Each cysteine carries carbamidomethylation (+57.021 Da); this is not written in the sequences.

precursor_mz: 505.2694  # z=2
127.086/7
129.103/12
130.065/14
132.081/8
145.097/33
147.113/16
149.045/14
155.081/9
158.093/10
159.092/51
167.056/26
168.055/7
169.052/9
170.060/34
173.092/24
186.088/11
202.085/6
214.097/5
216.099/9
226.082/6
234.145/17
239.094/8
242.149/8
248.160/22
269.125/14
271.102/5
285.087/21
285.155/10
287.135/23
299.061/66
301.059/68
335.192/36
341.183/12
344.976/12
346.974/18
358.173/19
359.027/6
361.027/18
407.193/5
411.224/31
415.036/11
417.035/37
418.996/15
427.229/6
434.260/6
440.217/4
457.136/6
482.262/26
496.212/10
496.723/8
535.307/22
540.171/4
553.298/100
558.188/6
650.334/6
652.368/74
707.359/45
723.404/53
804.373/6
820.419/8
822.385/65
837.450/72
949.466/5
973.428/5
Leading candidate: ATNAVAAYTK, probability 99%
Explained intensity: 42%
Measured neutral mass: 1008.524 Da
Order not fixed by the main ion series: A1-T2
Labelled peaks:
127.086/7 ?
129.103/12 y1-H2O
130.065/14 ?
132.081/8 ?
145.097/33 a2
147.113/16 y1
149.045/14 ?
155.081/9 b2-H2O
158.093/10 ?
159.092/51 ?
167.056/26 ?
168.055/7 ?
169.052/9 ?
170.060/34 ?
173.092/24 b2
186.088/11 ?
202.085/6 ?
214.097/5 ?
216.099/9 ?
226.082/6 ?
234.145/17 ?
239.094/8 ?
242.149/8 internal-AVA
248.160/22 y2
269.125/14 b3-H2O
271.102/5 ?
285.087/21 ?
285.155/10 internal-NAV
287.135/23 b3
299.061/66 ?
301.059/68 ?
335.192/36 ?
341.183/12 ?
344.976/12 ?
346.974/18 ?
358.173/19 b4
359.027/6 ?
361.027/18 ?
407.193/5 internal-AAYT
411.224/31 y3
415.036/11 ?
417.035/37 ?
418.996/15 ?
427.229/6 ?
434.260/6 ?
440.217/4 b5-NH3
457.136/6 ?
482.262/26 y4
496.212/10 ?
496.723/8 ?
535.307/22 ?
540.171/4 ?
553.298/100 y5
558.188/6 ?
650.334/6 ?
652.368/74 y6
707.359/45 ?
723.404/53 y7
804.373/6 ?
820.419/8 y8-NH3
822.385/65 ?
837.450/72 y8
949.466/5 ?
973.428/5 ?

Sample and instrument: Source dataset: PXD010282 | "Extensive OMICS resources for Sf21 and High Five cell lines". Species in the dataset: Spodoptera frugiperda and Trichoplusia ni. The sample was digested using trypsin. Note that fragments of known charge are reported as if singly charged.